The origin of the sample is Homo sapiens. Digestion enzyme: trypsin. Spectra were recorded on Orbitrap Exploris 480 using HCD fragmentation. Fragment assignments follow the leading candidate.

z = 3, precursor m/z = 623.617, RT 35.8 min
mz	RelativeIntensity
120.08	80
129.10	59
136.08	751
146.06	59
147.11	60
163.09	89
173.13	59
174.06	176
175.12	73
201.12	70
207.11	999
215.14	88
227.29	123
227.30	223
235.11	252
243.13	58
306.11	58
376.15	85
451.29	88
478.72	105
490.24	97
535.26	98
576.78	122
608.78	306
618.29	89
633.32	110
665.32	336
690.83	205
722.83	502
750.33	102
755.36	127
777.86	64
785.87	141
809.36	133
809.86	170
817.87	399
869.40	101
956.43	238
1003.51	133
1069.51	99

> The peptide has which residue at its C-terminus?
That is arginine (R).

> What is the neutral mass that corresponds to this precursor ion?
A neutral mass of 1867.829 Da follows from (m/z − 1.00728) × 3.

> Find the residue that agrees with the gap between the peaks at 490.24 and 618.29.
The gap comes to 128.05. The residue that fits is glutamine (Q), residue mass 128.06.

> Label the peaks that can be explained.
175.12 -> y1 +R | 490.24 -> y4 +NSN | 618.29 -> y5 +Q | 755.36 -> y6 +H | 869.40 -> y7 +N | 956.43 -> y8 +S | 478.72 -> y8^2 | 1069.51 -> y9 +I | 535.26 -> y9^2 | 608.78 -> y10^2 +M[Oxidation] | 665.32 -> y11^2 +I | 722.83 -> y12^2 +D | 817.87 -> y13^2 +W[Trp->Kynurenin] | 235.11 -> b2 +AY | 576.78 -> y10-CH4SO^2 | 633.32 -> y11-CH4SO^2 | 690.83 -> y12-CH4SO^2 | 785.87 -> y13-CH4SO^2 | 809.36 -> y13-NH3^2 | 207.11 -> a2 | 173.13 -> internal IS-CO | 201.12 -> internal IS | 306.11 -> internal W[Trp->Kynurenin]D | 376.15 -> internal DIM[Oxidation] | 136.08 -> imm(Y) | 809.86 -> y13-NH3^2 isotope

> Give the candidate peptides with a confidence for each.
AYW[Trp->Kynurenin]DIM[Oxidation]ISNHQNSNR - 0.90

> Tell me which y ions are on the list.
y1, y4, y5, y6, y7, y8, y9, y10, y11, y12 and y13.

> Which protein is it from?
Serum amyloid A-4 protein (SAA4, P35542), residues 38 to 52.

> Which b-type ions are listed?
b2.